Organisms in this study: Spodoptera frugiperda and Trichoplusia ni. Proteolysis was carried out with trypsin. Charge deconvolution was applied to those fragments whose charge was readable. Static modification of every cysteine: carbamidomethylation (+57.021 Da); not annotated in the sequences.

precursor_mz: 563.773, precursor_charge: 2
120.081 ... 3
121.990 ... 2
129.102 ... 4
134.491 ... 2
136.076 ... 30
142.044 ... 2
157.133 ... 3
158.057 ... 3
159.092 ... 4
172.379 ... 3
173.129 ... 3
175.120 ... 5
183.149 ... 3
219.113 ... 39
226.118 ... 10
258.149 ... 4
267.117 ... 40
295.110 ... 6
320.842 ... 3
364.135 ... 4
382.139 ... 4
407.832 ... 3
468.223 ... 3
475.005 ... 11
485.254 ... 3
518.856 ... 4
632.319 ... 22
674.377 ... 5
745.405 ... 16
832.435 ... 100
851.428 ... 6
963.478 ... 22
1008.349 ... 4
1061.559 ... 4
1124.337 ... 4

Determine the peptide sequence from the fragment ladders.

Charge 2+ and m/z 563.773 put the neutral mass of the precursor at 1125.531 Da.

y ladder, read from the C-terminal end, beginning with water plus a proton (19.018):
y1 175.120: +156.102 = R
y3 485.254: +310.134 = a gap (could be F + Y, in either order)
y4 632.319: +147.065 = F
y5 745.405: +113.086 = L/I
y6 832.435: +87.030 = S
y7 963.478: +131.043 = M
Taking the last y ion from MH+ leaves 163.06 = Y

b ladder, starting at 1.007 for a proton, read from the N-terminus:
b2 295.110: +294.103 = a gap (could be F + M(+15.99), or M + Y, in either order)
b3 382.139: +87.029 = S

These singly charged ions give only part of the sequence: YMSLF(310.134 Da)R. L is written for L/I.

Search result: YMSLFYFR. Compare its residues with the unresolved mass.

Gap 310.134 -> YF (310.132)
The whole peptide comes to 1125.532 Da, against 1125.531 measured.

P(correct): 99%
Interpreted peaks:
immonium F 120.081
immonium Y 136.076
y1+ 175.120
a2+ 267.117
b2+ 295.110
b3-H2O+ 364.135
b3+ 382.139
y3-NH3+ 468.223
y3+ 485.254
y4+ 632.319
y5+ 745.405
y6+ 832.435
y7+ 963.478